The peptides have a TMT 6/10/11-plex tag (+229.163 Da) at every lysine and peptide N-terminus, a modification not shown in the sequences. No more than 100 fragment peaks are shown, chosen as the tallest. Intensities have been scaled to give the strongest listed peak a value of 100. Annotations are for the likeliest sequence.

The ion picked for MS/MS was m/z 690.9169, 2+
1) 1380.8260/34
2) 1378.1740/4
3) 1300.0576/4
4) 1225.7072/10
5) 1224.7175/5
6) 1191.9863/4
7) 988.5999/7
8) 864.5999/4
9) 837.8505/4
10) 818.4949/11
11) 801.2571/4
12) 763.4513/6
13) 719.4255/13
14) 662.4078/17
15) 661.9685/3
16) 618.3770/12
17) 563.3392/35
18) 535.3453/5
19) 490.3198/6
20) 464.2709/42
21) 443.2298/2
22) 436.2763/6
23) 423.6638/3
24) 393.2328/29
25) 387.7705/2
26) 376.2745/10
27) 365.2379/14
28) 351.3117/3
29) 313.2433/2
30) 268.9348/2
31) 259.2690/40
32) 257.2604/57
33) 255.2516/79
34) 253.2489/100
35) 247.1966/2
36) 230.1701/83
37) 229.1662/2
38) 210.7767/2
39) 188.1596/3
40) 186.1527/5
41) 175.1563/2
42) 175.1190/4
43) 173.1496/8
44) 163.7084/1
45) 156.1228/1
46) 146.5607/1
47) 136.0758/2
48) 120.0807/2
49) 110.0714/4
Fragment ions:
  376.2745 y1
  490.3198 y2
  618.3770 y4
  719.4255 y5
  818.4949 y6
  988.5999 y8
  393.2328 b1
  464.2709 b2
  563.3392 b3
  662.4078 b4
  763.4513 b5
  365.2379 a1
  436.2763 a2
  535.3453 a3
  1380.8260 precursor
  136.0758 imm Y
  230.1701 tag ion
Plausible peptides: {"YAVVTGANK": 0.99}
Modified residues: only the fixed ones | Share of listed intensity explained: 47% | Backbone bonds with an ion: 7 of 8 | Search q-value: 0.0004 | Precursor neutral mass: 1379.819 Da | Order taken from the database: G6-A7

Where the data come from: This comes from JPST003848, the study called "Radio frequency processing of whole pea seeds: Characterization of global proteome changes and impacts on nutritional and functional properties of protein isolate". The sample under study is from Lathyrus oleraceus subsp. oleraceus. Sample details: material: seed protein isolate. Protease used: trypsin. The spectra were recorded on Q Exactive.